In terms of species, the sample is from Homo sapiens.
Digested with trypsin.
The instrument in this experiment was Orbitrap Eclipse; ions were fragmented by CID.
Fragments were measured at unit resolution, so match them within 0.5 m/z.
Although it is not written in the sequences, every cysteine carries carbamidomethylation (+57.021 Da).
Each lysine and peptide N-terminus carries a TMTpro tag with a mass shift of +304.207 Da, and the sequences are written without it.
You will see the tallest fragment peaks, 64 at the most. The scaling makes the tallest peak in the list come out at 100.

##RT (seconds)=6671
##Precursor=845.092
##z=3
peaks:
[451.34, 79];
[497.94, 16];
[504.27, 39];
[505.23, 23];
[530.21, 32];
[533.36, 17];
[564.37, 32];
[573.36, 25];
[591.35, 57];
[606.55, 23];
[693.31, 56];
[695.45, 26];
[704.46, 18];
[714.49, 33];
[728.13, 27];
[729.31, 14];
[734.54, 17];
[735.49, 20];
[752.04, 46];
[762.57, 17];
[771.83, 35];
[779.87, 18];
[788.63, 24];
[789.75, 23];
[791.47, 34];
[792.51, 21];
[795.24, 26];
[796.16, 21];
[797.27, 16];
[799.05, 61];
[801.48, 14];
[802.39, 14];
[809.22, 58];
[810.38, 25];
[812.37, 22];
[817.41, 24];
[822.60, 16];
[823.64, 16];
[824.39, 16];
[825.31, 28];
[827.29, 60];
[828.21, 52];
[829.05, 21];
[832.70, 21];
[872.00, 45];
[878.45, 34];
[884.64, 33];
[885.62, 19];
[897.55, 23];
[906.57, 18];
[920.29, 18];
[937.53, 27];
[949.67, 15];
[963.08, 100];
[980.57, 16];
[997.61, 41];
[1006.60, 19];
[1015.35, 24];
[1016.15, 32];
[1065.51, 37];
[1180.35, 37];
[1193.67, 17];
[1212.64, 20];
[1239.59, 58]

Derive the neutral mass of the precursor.
That works out to 2532.254 Da: (m/z − 1.00728) × 3.

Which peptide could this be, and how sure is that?
MEQMLGAFQSDLSSISSEIR 0.99

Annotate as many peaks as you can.
- 504.27: y(4)
- 591.35: y(5)
- 693.31: b(3)
- 704.46: y(6)
- 714.49: b(10)²⁺
- 771.83: b(11)²⁺
- 791.47: y(7)
- 792.51: y(7) M+1
- 799.05: y(15)²⁺
- 824.39: b(4)
- 872.00: b(13)²⁺
- 878.45: y(8)
- 906.57: b(14)-H2O²⁺
- 937.53: b(5)
- 963.08: b(15)-H2O²⁺
- 1006.60: b(16)-H2O²⁺
- 1065.51: b(7)
- 1180.35: b(19)²⁺
- 1193.67: y(11)
- 1212.64: b(8)

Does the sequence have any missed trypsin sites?
No, none.

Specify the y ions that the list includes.
y4, y5, y6, y7, y8, y11 and y15.